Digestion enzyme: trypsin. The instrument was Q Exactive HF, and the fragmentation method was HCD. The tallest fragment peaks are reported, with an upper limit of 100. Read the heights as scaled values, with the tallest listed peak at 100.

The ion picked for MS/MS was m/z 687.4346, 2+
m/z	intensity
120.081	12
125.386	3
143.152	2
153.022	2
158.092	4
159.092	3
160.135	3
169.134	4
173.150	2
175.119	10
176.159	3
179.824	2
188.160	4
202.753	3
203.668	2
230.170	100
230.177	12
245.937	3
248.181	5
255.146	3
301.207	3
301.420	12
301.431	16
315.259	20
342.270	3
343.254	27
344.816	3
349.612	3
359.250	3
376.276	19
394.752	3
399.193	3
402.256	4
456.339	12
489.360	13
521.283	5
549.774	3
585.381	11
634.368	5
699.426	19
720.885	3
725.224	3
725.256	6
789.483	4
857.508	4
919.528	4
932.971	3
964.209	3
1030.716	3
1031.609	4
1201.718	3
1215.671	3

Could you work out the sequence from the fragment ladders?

Neutral mass 1372.855 Da (precursor m/z 687.4346, 2+).

The y series goes from the C-terminus, and its starting value is water plus a proton (19.018):
y1 376.276: +357.258 = K(+229.16)
y2 489.360: +113.084 = L/I
y4 789.483: +300.123 = tentatively H + Y, or N + W, order unknown
y6 1031.609: +242.126 = tentatively E + L/I, order unknown
Between the last y ion and the whole peptide (MH+): 342.25 = L/I with the terminal +229.16

b ladder as read from the N-terminus, with a proton (1.007) as the base:
b1 343.254: +342.247 = L/I with the terminal +229.16
b2 456.339: +113.085 = L/I
b3 585.381: +129.042 = E
b4 699.426: +114.045 = N
Beyond the last b ion, up to the whole peptide (MH+, less water): 656.43 = an unassigned stretch

Joining the ladders at b 699.426 and y 489.360: 186.08 = W

The peptide in the match is [TMT6plex]-ILENWLK[TMT6plex], at 1372.848 Da by calculation. Telling L from I takes more than these masses.

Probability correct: 98%
Marked peaks: Imm-W 159.092, tag ion 230.170, a1 315.259, b1 343.254, y1-NH3 359.250, y1 376.276, b2 456.339, y2 489.360, b3 585.381, b4 699.426, y4 789.483, y6 1031.609